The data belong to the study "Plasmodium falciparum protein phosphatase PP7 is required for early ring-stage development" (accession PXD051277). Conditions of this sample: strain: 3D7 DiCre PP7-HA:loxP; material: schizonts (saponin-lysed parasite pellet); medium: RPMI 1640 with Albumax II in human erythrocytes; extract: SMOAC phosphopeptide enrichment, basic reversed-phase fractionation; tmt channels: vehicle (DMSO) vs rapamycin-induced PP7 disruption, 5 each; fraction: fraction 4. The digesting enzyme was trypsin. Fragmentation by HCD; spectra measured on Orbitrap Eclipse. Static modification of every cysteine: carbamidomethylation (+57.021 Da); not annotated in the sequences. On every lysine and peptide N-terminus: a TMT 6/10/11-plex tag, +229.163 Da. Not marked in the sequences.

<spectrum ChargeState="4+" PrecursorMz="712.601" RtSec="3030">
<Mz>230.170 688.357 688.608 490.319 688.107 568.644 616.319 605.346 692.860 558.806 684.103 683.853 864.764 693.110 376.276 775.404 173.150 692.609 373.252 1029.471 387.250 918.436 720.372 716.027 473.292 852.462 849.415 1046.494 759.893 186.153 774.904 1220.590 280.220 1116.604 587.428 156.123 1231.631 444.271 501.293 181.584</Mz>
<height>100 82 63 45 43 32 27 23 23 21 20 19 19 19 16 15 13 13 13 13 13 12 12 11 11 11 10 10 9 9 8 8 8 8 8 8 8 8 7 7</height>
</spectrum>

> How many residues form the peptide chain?
A total of 16 residues.

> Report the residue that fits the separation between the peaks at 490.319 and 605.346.
Observed difference: 115.027. Matching residue: aspartate (D). Residue mass: 115.027.

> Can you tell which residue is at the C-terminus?
Residue: lysine (K).

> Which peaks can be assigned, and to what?
376.276 is y1, 490.319 is y2, 605.346 is y3, 720.372 is y4, 849.415 is y5, 587.428 is b1, 387.250 is b3++, 444.271 is b4++, 501.293 is b5++, 1116.604 is b6, 558.806 is b6++, 1231.631 is b7, 616.319 is b7++, 852.462 is b9++, 568.644 is b9+++, 473.292 is y2-NH3, 918.436 is y6-H3PO4, 1046.494 is y7-H3PO4, 759.893 is y9-H3PO4++, 688.107 is precursor-H3PO4++++, 230.170 is cleaved tag, 688.357 is precursor-H3PO4++++ M+1, 688.608 is precursor-H3PO4++++ M+2

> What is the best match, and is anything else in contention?
KGENNDDKDQS(ph)EDDNK - 99%

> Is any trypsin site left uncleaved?
2: after K1 and K8.

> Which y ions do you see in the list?
y1, y2, y3, y4 and y5.